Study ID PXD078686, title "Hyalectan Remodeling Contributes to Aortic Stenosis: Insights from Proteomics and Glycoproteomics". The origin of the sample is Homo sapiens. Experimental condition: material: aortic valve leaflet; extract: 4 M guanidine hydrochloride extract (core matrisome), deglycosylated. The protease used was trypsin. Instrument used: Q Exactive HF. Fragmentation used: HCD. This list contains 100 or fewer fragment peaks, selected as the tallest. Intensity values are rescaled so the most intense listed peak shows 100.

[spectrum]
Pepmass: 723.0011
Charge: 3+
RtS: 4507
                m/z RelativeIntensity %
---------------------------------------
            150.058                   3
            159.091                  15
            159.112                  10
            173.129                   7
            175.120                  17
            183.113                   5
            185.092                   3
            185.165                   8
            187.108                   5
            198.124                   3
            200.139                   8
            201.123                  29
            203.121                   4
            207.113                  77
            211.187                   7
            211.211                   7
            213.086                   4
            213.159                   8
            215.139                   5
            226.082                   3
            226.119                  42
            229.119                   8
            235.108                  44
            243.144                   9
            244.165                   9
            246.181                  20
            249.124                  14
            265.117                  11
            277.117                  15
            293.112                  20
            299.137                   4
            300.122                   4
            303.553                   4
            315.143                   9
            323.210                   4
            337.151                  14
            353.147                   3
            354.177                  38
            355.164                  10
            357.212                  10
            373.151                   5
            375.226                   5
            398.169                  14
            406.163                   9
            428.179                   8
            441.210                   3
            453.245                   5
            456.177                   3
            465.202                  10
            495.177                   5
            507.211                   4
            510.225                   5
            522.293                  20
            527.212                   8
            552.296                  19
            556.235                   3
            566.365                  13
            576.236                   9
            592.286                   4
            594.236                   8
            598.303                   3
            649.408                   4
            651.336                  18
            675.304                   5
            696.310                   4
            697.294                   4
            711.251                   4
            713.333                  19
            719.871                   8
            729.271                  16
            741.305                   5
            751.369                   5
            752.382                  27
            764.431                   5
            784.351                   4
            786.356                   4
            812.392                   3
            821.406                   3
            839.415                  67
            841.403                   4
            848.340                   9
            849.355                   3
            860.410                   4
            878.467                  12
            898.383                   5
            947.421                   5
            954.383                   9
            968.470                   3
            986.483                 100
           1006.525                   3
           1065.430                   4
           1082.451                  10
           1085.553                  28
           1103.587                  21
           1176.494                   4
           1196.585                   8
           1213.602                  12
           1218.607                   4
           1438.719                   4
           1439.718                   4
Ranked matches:
#1 AYYEN(+0.98)SPQQVFSTEFEVK, 98%
Elemental formula: C99H139N21O34 | Precursor error: +1.0 ppm | Matched intensity: 65% | Bond coverage: 13 of 17 | From protein: Complement C3 (C3, P01024) | Measured neutral mass: 2165.981 Da
Identified fragments: 185.092 [internal SP], 198.124 [internal PQ-28], 201.123 [internal EV-28], 207.113 [a2], 226.119 [internal PQ], 229.119 [internal EV], 235.108 [b2], 246.181 [y2], 249.124 [internal EF-28], 265.117 [internal YE-28], 277.117 [internal EF], 293.112 [internal YE], 300.122 [internal N(+0.98)SP], 354.177 [internal PQQ], 357.212 [y3-18], 375.226 [y3], 398.169 [b3], 406.163 [internal EFE], 428.179 [internal N(+0.98)SPQ], 441.210 [internal SPQQ], 453.245 [internal PQQV], 456.177 [internal YYE], 507.211 [internal TEFE], 522.293 [y4], 527.212 [b4], 598.303 [y10-18(2+)], 651.336 [y5], 719.871 [y12(2+)], 729.271 [b6], 752.382 [y6], 821.406 [y7-18], 839.415 [y7], 954.383 [b8], 968.470 [y8-18], 986.483 [y8], 1082.451 [b9], 1085.553 [y9], 1196.585 [y10-17], 1213.602 [y10], 1438.719 [y12], 1439.718 [y12 13C]